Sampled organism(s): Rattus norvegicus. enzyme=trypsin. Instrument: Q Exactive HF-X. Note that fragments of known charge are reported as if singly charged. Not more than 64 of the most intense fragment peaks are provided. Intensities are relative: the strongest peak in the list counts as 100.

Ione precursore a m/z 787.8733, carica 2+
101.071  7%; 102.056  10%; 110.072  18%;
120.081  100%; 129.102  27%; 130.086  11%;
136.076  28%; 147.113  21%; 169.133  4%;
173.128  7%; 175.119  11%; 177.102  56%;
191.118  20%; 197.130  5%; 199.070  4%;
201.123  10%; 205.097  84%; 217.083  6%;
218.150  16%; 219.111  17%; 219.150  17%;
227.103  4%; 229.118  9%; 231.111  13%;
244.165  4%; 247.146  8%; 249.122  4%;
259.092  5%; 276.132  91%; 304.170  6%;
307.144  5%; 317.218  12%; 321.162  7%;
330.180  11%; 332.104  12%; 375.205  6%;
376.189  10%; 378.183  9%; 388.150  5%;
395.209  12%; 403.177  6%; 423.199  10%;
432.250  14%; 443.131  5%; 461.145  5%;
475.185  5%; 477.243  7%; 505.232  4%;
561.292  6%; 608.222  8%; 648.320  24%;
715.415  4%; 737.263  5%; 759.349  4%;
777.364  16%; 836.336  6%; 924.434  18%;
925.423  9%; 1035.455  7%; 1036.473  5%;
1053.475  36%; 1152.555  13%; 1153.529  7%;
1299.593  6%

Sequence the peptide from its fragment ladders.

Precursor m/z 787.8733 at 2+ works out to 1573.732 Da neutral mass.

y series, read from the C-terminus, beginning at water plus a proton (19.018):
y1 147.113: +128.095 = K
y2 218.150: +71.037 = A
y3 317.218: +99.068 = V
y4 432.250: +115.032 = D
y5 561.292: +129.042 = E
y6 648.320: +87.028 = S
y7 777.364: +129.044 = E
y8 924.434: +147.070 = F
y9 1053.475: +129.041 = E
y10 1152.555: +99.080 = V
From the last y ion to the intact peptide (MH+): 422.18 = a gap, not read here

b series, read from the N-terminus, beginning at a proton (1.007):
b2 205.097: +204.090 = perhaps F + G (order unknown)
b3 276.132: +71.035 = A
b4 423.199: +147.067 = F

These steps get as far as [204.090]AFVEFESEDVAK, leaving the gaps open.

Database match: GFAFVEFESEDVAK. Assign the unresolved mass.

204.090: GF, 204.090 by calculation
The peptide's calculated mass is 1573.730 Da.

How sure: very high, 99%
Annotation:
| m/z | ion |
|---|---|
| 120.08 | imm. F |
| 276.13 | b3 |
| 205.10 | b2 |
| 177.10 | a2 |
| 1053.48 | y9 |
| 129.10 | y1-H2O |
| 648.32 | y6 |
| 147.11 | y1 |
| 191.12 | int(FA-CO) |
| 924.43 | y8 |
| 219.11 | int(FA) |
| 219.15 | int(FV-CO) |
| 218.15 | y2 |
| 777.36 | y7 |
| 432.25 | y4 |
| 1152.56 | y10 |
| 317.22 | y3 |
| 395.21 | a4 |
| 130.09 | y1-NH3 |
| 423.20 | b4 |
| 102.06 | imm. E |
| 376.19 | int(FVE) |
| 201.12 | y2-NH3 |
| 229.12 | int(VE) |
| 247.15 | int(FV) |
| 1035.46 | y9-H2O |
| 217.08 | int(ES) |
| 1299.59 | y11 |
| 561.29 | y5 |
| 199.07 | int(ES-H2O) |
| 759.35 | y13++ |
| 505.23 | int(VEFE) |